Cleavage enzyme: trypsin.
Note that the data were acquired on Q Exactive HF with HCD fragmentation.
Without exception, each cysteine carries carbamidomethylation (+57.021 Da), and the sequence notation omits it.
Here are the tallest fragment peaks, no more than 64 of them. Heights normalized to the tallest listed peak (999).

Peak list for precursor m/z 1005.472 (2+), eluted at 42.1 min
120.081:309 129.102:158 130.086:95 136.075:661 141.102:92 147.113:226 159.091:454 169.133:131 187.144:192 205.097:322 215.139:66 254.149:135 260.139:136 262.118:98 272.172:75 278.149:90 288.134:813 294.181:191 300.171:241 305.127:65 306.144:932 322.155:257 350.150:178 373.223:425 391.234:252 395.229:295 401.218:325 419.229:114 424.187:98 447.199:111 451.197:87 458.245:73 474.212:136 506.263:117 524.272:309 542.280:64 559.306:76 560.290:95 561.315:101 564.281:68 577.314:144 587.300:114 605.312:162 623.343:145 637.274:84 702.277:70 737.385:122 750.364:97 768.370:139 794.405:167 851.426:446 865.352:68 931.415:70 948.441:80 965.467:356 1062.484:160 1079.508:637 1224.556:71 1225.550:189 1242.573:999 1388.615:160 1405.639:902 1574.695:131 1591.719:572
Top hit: FGTIWYYNNGGNVETFK
Certainty: near certain
PTMs: none; Elemental formula: C95H128N22O27; Monoisotopic mass: 2008.9319 Da; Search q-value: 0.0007
Annotated peaks:
y11 1242.573
b3 306.144
y12 1405.639
b3-18 288.134
imm(Y) 136.075
y10 1079.508
y13 1591.719
imm(W) 159.091
y8 851.426
y9 965.467
b4-18 401.218
b2 205.097
imm(F) 120.081
y4 524.272
y3 395.229
WY-28 internal 322.155
a4 391.234
IW internal 300.171
y1 147.113
TI-28 internal 187.144
y2 294.181
y11-17 1225.550
WY internal 350.150
y7 794.405
b5 605.312
y12-17 1388.615
y10-17 1062.484
y1-18 129.102
y5 623.343
a5 577.314
b6 768.370
y13-17 1574.695
y6 737.385
y4-18 506.263
b5-18 587.300
b4 419.229
b6-18 750.364
y1-17 130.086
a3 278.149
y9-17 948.441
y11-18 1224.556
TIWY internal 564.281
TI internal 215.139